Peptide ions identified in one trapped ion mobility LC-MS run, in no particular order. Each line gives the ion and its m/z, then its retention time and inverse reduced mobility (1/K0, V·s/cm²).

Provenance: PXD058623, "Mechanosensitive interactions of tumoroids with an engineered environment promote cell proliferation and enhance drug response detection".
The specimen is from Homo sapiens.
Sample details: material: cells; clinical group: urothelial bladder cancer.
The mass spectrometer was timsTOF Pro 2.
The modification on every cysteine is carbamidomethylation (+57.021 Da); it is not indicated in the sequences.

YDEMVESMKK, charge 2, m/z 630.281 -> 1/K0 0.880, RT 12.6 min
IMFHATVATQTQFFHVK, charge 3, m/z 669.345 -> 1/K0 0.931, RT 30.0 min
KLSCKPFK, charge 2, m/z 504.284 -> 1/K0 0.822, RT 10.9 min
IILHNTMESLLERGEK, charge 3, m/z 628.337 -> 1/K0 0.879, RT 28.9 min
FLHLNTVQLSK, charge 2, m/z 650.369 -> 1/K0 0.926, RT 26.1 min
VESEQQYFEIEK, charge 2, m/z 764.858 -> 1/K0 0.972, RT 24.6 min
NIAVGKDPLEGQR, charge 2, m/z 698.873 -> 1/K0 0.958, RT 16.8 min
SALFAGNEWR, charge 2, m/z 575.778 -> 1/K0 0.858, RT 28.9 min
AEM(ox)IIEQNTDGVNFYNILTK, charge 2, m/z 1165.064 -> 1/K0 1.232, RT 38.5 min
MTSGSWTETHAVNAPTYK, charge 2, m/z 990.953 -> 1/K0 1.150, RT 18.6 min
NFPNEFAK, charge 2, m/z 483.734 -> 1/K0 0.807, RT 20.2 min
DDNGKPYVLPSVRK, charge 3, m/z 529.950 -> 1/K0 0.806, RT 15.9 min
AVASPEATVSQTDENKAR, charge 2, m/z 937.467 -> 1/K0 1.149, RT 10.6 min
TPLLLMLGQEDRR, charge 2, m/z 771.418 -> 1/K0 1.049, RT 34.0 min
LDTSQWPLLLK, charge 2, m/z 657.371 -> 1/K0 0.901, RT 39.1 min
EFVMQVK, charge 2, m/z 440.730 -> 1/K0 0.764, RT 21.3 min
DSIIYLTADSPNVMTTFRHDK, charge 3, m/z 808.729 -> 1/K0 0.949, RT 33.4 min
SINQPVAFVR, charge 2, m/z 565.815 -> 1/K0 0.860, RT 24.1 min
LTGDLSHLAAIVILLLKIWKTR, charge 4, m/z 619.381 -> 1/K0 0.884, RT 42.4 min
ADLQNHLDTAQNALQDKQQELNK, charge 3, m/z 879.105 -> 1/K0 0.959, RT 20.4 min
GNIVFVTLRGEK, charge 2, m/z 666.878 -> 1/K0 0.962, RT 27.1 min
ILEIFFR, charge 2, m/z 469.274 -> 1/K0 0.768, RT 38.6 min
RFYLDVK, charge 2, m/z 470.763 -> 1/K0 0.805, RT 20.6 min
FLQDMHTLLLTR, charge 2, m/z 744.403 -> 1/K0 1.017, RT 33.3 min
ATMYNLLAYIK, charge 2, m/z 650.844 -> 1/K0 0.946, RT 40.7 min
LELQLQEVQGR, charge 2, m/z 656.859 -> 1/K0 0.911, RT 27.3 min
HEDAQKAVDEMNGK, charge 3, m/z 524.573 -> 1/K0 0.791, RT 8.6 min
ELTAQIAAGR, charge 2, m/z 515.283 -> 1/K0 0.796, RT 16.2 min
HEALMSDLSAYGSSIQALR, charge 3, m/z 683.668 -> 1/K0 0.948, RT 34.3 min
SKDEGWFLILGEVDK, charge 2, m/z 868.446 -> 1/K0 1.057, RT 40.1 min
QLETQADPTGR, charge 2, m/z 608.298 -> 1/K0 0.857, RT 9.7 min
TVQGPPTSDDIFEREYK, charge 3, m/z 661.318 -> 1/K0 0.866, RT 24.5 min
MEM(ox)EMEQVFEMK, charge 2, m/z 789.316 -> 1/K0 1.015, RT 32.0 min
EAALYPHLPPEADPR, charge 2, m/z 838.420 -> 1/K0 1.049, RT 25.4 min
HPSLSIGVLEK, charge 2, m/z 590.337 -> 1/K0 0.892, RT 24.5 min